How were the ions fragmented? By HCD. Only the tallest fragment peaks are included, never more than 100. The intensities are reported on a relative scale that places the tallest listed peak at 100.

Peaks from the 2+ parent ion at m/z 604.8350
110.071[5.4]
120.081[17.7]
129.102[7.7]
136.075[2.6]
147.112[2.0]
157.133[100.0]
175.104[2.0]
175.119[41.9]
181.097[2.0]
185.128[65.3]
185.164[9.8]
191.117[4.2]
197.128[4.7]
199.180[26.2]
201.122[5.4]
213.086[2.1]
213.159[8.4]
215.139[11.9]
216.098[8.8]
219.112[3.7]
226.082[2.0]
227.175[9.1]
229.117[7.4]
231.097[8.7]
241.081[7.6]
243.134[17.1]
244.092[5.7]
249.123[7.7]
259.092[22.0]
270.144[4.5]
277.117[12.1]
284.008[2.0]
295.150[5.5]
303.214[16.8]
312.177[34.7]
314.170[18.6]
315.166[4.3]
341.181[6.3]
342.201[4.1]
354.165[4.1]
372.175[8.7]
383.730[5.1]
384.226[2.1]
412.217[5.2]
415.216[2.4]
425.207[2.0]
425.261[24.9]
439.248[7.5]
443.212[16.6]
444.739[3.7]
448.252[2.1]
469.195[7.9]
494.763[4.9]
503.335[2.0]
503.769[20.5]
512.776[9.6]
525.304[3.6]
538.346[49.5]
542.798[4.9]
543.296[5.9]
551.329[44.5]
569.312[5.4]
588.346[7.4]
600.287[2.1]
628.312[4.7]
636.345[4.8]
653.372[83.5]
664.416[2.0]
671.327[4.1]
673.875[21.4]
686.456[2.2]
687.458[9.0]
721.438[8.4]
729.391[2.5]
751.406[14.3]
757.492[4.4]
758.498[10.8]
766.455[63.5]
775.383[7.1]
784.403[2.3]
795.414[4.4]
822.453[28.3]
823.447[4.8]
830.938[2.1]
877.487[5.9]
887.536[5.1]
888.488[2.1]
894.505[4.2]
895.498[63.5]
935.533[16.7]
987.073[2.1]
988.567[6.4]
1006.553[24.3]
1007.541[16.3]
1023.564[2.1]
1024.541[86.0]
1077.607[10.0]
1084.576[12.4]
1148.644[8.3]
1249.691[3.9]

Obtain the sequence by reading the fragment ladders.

Given a precursor m/z of 604.8350 and a charge of 2+, the neutral mass equals 1207.655 Da.

In the y series, reading runs from the C-terminus and begins at water plus a proton (19.018):
y1 175.119: +156.101 = R
y2 312.177: +137.058 = H
y3 425.261: +113.084 = L/I
y4 538.346: +113.085 = L/I
y5 653.372: +115.026 = D
y6 766.455: +113.083 = L/I
y7 895.498: +129.043 = tentatively E
y8 1024.541: +129.043 = E
Remainder from the last y ion to MH+: 184.12 = a gap that may be A + L/I (this step gives no order)

b series, reading in from the N-terminus, initial value a proton (1.007):
b2 185.128: +184.121 = a gap that may be A + L/I (this step gives no order)
b3 314.170: +129.042 = E
b4 443.212: +129.042 = tentatively E
b6 671.327: +228.115 = a gap that may be D + L/I, or E + V (this step gives no order)
b7 784.403: +113.076 = L/I
How far from the last b ion to MH+ minus water? 406.25 = residues not identified by this step

Partial sequence: <gap 184.121>E<gap 129.042>LDLLHR. Each L may be isoleucine.

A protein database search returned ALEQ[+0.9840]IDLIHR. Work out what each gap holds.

AL accounts for the 184.121 gap (calc. 184.121).
Q[+0.9840] accounts for the 129.042 gap (calc. 129.043).
Calculated mass 1207.656 Da; observed 1207.655 Da.

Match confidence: 99%
Marked peaks: immonium H 110.071 | a2 157.133 | y1 175.119 | b2 185.128 | internal LI-CO 199.180 | internal ID-CO 201.122 | internal LE-CO 215.139 | internal LI 227.175 | internal ID 229.117 | internal EQ[+0.9840]-CO 231.097 | internal EQ[+0.9840]-H2O 241.081 | internal LE 243.134 | internal EQ[+0.9840] 259.092 | y2-NH3 295.150 | y2 312.177 | b3 314.170 | internal IDL 342.201 | internal LEQ[+0.9840]-H2O 354.165 | internal LEQ[+0.9840] 372.175 | y6++ 383.730 | a4 415.216 | y3 425.261 | y7-H2O++ 439.248 | b4 443.212 | y7++ 448.252 | y8-H2O++ 503.769 | y8++ 512.776 | y4 538.346 | y9++ 569.312 | y5-NH3 636.345 | y5 653.372 | b6 671.327 | y6 766.455 | b7 784.403 | y7-H2O 877.487 | y7 895.498 | y8 1024.541